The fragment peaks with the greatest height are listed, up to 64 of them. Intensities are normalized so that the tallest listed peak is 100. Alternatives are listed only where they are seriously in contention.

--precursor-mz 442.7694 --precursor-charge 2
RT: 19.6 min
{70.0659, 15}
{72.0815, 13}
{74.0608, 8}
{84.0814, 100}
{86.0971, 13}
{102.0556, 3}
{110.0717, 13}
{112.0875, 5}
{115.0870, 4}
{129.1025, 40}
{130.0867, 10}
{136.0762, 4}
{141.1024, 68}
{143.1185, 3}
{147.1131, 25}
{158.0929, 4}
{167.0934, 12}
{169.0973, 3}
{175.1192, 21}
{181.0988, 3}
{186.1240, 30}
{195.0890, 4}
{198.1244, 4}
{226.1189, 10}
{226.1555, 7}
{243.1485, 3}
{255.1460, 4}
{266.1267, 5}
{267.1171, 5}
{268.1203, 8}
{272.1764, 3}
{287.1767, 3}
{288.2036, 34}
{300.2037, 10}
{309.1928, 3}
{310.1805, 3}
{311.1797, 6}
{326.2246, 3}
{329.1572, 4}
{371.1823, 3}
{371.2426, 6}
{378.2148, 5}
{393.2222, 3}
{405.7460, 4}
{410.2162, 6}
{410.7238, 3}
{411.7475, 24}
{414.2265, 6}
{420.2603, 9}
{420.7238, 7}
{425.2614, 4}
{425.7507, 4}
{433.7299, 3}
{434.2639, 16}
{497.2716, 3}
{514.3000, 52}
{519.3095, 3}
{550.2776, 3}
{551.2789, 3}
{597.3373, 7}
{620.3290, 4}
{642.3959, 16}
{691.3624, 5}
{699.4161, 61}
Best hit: K(+57.02)GKPELR
Conf.: weak, 45%
Other possibilities: (+57.02)-KGKPELR (weak, 45%)
The fragments leave the site open.
Protein's organism: Homo sapiens
Observed mass: 883.524 Da
Fragment ions (best match): 84.0814 imm K-NH3 | 699.4161 y6 | 514.3000 y4 | 288.2036 y2 | 175.1192 y1 | 642.3959 y5 | 70.0659 imm P | 86.0971 imm L/I | 226.1189 b2-NH3 | 597.3373 b5 | 371.2426 b3 | 112.0875 imm R-NH3 | 158.0929 y1-NH3 | 497.2716 y4-NH3 | 243.1485 b2 | 102.0556 imm E

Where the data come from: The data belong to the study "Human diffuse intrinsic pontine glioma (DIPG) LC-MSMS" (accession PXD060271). Source organism: Homo sapiens. Sample conditions: material: cells; extract: anti-Flag immunoprecipitation. The digesting enzyme was trypsin. MS instrument: Q Exactive HF | fragmentation: HCD.